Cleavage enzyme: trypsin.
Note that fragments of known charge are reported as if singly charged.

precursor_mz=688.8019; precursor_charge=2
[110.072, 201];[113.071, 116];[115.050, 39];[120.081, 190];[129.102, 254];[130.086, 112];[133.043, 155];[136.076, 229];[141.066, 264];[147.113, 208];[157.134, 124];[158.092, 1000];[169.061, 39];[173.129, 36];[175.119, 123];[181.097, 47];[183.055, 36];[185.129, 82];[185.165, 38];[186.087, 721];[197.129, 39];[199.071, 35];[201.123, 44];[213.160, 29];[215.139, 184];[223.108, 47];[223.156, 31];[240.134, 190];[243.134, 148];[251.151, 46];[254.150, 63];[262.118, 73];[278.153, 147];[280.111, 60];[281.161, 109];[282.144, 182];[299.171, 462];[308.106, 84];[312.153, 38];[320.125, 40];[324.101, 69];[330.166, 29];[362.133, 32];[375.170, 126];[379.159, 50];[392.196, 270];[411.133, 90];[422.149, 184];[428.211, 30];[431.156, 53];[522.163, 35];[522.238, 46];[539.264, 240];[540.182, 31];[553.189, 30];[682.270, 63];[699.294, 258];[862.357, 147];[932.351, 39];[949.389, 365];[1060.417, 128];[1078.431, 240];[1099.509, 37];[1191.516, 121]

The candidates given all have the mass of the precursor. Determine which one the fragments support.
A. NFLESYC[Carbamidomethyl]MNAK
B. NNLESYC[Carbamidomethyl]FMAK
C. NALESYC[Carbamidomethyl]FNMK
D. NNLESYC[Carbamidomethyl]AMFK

Answer: C, NALESYC[Carbamidomethyl]FNMK.

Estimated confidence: near certain
Peak assignments:
158.092  a_2+
186.087  b_2+
299.171  b_3+
949.389  y_7+
392.196  y_3+
699.294  y_5+
129.102  y_1-H2O+
1078.431  y_8+
539.264  y_4+
136.076  Y immonium
147.113  y_1+
120.081  F immonium
422.149  int C[Carbamidomethyl]FN
215.139  int LE-CO
282.144  b_3-NH3+
133.043  C(cam) immonium
243.134  int LE
278.153  y_2+
862.357  y_6+
1060.417  y_8-H2O+
375.170  y_3-NH3+
157.134  int AL-CO
1191.516  y_9+
130.086  y_1-NH3+
281.161  b_3-H2O+
411.133  int SYC[Carbamidomethyl]
308.106  int C[Carbamidomethyl]F
185.129  int AL
262.118  int FN
324.101  int YC[Carbamidomethyl]
682.270  y_5-NH3+
280.111  int C[Carbamidomethyl]F-CO
522.238  y_4-NH3+
169.061  b_2-NH3+
312.153  int LES-H2O
553.189  int C[Carbamidomethyl]FNM
428.211  b_4+
330.166  int LES